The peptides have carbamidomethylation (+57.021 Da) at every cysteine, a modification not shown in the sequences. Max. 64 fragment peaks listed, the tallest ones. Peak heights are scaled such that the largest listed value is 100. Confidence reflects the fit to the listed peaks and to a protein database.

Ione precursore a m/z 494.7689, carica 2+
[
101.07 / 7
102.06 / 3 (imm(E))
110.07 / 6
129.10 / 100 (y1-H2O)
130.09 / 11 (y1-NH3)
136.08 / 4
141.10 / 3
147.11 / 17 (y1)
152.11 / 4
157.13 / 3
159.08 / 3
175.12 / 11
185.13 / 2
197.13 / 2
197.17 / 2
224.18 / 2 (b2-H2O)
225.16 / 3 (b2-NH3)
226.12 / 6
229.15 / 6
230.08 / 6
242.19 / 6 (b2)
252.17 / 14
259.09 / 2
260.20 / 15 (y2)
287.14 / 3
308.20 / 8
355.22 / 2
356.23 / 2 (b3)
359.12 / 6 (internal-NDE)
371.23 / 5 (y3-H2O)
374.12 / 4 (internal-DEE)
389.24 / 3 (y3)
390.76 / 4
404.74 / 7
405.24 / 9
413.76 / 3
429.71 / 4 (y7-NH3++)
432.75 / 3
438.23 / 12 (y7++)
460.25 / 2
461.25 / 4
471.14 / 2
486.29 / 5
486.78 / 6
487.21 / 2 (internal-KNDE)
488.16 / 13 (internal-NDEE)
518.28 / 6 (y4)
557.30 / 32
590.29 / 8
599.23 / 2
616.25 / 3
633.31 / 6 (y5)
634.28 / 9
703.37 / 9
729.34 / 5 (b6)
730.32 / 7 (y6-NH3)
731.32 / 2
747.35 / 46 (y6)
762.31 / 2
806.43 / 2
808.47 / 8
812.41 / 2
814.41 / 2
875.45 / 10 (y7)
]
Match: LKNDEELK
P(correct): 99%
PTMs: none | Elemental formula: C42H73N11O16 | Monoisotopic mass: 987.5237 Da | Precursor mass error: -0.4 ppm | Bonds covered: 7 of 7 | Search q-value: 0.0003 | Source protein: Arginase (rocF, A3KLB0) | Protein's organism: Bacillus amyloliquefaciens | Order not fixed by the main ion series: none

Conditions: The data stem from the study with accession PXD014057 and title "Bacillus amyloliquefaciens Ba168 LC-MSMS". The sample material stems from Bacillus amyloliquefaciens. Sample conditions: strain: Ba168 (CGMCC 6462); material: culture supernatant proteins; medium: inorganic nitrogen medium (glucose, ammonium sulfate); time: 72 h; extract: ammonium sulfate precipitate, tryptic digest. The protein sample was treated with trypsin for digestion. The measurements were made on Q Exactive.